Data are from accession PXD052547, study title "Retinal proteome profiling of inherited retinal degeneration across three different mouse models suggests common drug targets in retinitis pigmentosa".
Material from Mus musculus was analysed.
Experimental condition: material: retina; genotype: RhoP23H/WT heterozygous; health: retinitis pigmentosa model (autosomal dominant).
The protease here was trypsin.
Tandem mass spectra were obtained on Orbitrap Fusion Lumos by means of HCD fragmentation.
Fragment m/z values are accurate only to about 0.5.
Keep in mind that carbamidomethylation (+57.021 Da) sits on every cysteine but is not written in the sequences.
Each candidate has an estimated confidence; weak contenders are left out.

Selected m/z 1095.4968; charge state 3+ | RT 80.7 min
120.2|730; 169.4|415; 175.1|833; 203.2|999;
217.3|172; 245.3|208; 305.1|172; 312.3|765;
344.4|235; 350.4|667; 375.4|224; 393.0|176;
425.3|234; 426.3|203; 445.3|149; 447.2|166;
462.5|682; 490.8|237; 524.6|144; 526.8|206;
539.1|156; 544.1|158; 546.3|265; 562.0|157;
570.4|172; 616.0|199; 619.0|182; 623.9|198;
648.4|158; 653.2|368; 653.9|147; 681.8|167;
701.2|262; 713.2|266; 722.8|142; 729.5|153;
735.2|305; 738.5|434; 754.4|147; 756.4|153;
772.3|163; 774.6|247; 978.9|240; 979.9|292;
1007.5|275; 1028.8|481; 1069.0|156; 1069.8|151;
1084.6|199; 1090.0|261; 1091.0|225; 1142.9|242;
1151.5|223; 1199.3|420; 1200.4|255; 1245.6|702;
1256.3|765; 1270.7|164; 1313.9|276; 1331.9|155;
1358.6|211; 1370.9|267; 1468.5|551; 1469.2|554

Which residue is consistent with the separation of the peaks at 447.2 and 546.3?
Between the peaks lies a gap of 99.1, matching valine (V), for which the residue mass is 99.1.

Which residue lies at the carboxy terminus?
Residue: arginine (R).

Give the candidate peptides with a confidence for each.
MAFPVDLLDNCTHEELENSSEDYLSSLR
Confidence in the match: high
Alternative assignments: none

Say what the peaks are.
- immonium F, 120.2
- y1+ or a2+, 175.1
- b2+, 203.2
- b3+, 350.4
- y3+, 375.4
- y4-NH3+, 445.3
- b4+, 447.2
- y4+, 462.5
- b5+, 546.3
- y6+, 738.5
- b7+, 774.6
- y20++, 1199.3
- y21++, 1256.3
- y11+, 1270.7
- y25++, 1468.5

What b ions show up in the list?
b2, b3, b4, b5 and b7.